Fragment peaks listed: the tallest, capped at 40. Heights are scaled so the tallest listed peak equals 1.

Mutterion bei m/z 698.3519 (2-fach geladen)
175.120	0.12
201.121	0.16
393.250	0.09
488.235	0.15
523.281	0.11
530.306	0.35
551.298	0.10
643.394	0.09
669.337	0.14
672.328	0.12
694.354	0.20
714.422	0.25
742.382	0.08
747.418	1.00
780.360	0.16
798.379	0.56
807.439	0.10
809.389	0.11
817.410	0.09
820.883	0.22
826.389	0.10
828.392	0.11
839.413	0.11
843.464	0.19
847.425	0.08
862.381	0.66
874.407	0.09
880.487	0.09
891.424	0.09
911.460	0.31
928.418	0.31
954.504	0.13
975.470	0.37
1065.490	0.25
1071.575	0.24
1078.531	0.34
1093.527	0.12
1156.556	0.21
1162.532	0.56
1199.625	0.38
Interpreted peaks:
* 175.120 = y1
* 488.235 = y7^2+
* 669.337 = y5-CH4SO
* 798.379 = y6-CH4SO
* 862.381 = y6
* 911.460 = y7-CH4SO
* 975.470 = y7
Best candidate: [Gln->pyro-Glu]-QPVLIEFM[Oxidation]TYR (confidence 0.85) / anything else (confidence 0.15)
Mods: cyclisation to pyroglutamate on the N-terminus and oxidation on M8
Monoisotopic mass: 1394.6904 Da
Backbone bonds with an ion: 3 of 10
Residues the ladder does not order: Q1-L4, E6-Y10
Likely also present: NPVEQWHQDLEAIGGQLR, 3+, precursor 697.36. Ions: y5 530.306, y7 714.422, y8 843.464, y10 1071.575

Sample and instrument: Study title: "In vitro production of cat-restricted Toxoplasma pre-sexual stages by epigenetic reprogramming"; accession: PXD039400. Species in the dataset: Homo sapiens and Toxoplasma gondii RH. Experimental condition: strain: RH AP2XII-1 mAID / AP2XI-2 mAID; material: infected human foreskin fibroblast cells; genotype: AP2XII-1 and AP2XI-2 conditional double knockdown (auxin-inducible degron); treatment: indole-3-acetic acid (AP2 depletion); time: 48 h; medium: DMEM with 10% fetal bovine serum. The peptides come from proteins digested with trypsin. Acquired on Q Exactive HF.